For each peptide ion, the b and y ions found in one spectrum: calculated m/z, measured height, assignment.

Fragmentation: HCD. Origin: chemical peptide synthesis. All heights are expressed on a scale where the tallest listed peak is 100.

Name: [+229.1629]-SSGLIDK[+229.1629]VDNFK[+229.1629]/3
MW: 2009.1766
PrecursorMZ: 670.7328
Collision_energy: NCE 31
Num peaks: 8
317.202 9 b1+
376.276 18 y1+
580.358 18 b7++
604.874 100 y6++
629.892 18 b8++
637.387 36 y3+
687.406 64 b9++
802.451 18 b6+

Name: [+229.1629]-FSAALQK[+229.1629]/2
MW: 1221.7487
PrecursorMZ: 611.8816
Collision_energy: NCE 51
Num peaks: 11
376.276 47 y1+
377.239 71 b1+
464.271 100 b2+
504.334 18 y2+
535.308 95 b3+
606.345 55 b4+
617.418 8 y3+
688.456 5 y4+
719.429 8 b5+
846.525 3 y6+
847.488 3 b6+

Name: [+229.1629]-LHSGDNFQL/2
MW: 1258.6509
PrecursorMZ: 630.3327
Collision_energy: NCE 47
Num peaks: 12
132.102 11 y1+
260.160 2 y2+
312.687 24 b4++
343.254 100 b1+
370.200 85 b5++
427.222 19 b6++
480.313 63 b2+
500.756 3 b7++
567.345 12 b3+
624.367 6 b4+
739.394 26 b5+
853.437 14 b6+

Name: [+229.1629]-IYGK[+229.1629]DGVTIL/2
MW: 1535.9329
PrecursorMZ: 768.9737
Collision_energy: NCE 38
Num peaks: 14
245.186 4 y2+
343.254 35 b1+
506.318 13 b2+
518.316 100 b5++
546.826 32 b6++
563.339 5 b3+
596.361 55 b7++
646.884 94 b8++
703.426 30 b9++
974.608 3 y7+
1031.630 10 y8+
1092.645 4 b6+
1191.714 4 b7+
1194.693 24 y9+

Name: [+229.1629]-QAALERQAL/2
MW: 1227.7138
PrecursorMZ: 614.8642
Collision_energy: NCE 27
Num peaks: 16
132.102 7 y1+
203.139 14 y2+
331.198 9 y3+
358.229 87 b1+
429.266 35 b2+
449.769 100 b6++
487.299 51 y4+
500.303 43 b3+
513.798 47 b7++
549.317 85 b8++
613.387 37 b4+
729.425 12 y6+
742.430 50 b5+
800.462 17 y7+
871.500 38 y8+
898.531 6 b6+

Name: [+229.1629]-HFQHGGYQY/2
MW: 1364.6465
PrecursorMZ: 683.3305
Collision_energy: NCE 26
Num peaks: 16
310.140 12 y2+
367.229 7 b1+
390.211 4 b4++
418.722 11 b5++
447.233 24 b6++
473.203 3 y3+
514.298 7 b2+
528.764 39 b7++
587.246 4 y5+
592.794 100 b8++
642.356 26 b3+
724.305 14 y6+
779.415 31 b4+
836.436 9 b5+
893.458 13 b6+
1056.521 23 b7+

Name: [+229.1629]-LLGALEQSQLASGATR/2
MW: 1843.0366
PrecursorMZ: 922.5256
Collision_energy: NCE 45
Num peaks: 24
175.119 46 y1+
276.167 7 y2+
343.254 100 b1+
347.204 4 y3+
404.225 10 y4+
456.338 36 b2+
491.257 9 y5+
513.360 52 b3+
562.294 10 y6+
584.397 67 b4+
675.378 7 y7+
697.481 34 b5+
803.437 3 y8+
826.524 25 b6+
890.469 5 y9+
954.582 7 b7+
1018.528 8 y10+
1041.614 4 b8+
1147.570 3 y11+
1169.673 1 b9+
1260.654 2 y12+
1331.691 1 y13+
1388.713 5 y14+
1501.797 3 y15+

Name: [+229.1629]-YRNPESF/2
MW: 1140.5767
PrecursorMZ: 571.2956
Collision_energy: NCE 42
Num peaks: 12
166.086 100 y1+
253.118 50 y2+
375.182 8 y6++
380.719 25 b4++
393.234 42 b1+
445.240 67 b5++
479.214 33 y4+
488.756 29 b6++
549.335 29 b2+
663.378 17 b3+
749.358 12 y6+
889.473 8 b5+

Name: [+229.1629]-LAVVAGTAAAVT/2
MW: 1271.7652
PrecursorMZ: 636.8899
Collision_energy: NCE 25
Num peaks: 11
120.066 9 y1+
219.134 55 y2+
290.171 9 y3+
513.360 9 b3+
612.428 36 b4+
683.465 27 b5+
740.487 18 b6+
841.534 36 b7+
912.572 36 b8+
983.609 45 b9+
1054.646 100 b10+

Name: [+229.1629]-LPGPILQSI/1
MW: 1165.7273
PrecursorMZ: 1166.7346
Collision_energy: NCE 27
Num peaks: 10
343.254 19 b1+
440.307 2 b2+
497.328 4 b3+
670.413 4 y6+
707.465 11 b5+
727.435 1 y7+
820.549 12 b6+
824.488 100 y8+
948.608 13 b7+
1035.640 6 b8+

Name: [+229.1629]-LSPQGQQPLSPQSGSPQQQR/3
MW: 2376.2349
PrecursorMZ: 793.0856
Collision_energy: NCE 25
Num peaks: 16
430.286 18 b2+
556.776 73 y10++
600.292 18 y11++
655.398 27 b4+
656.347 27 y5+
705.360 45 y13++
743.379 9 y6+
800.401 18 y7+
840.478 36 b6+
887.433 27 y8+
968.536 100 b7+
1112.544 100 y10+
1178.673 18 b9+
1199.576 36 y11+
1265.705 27 b10+
1409.713 27 y13+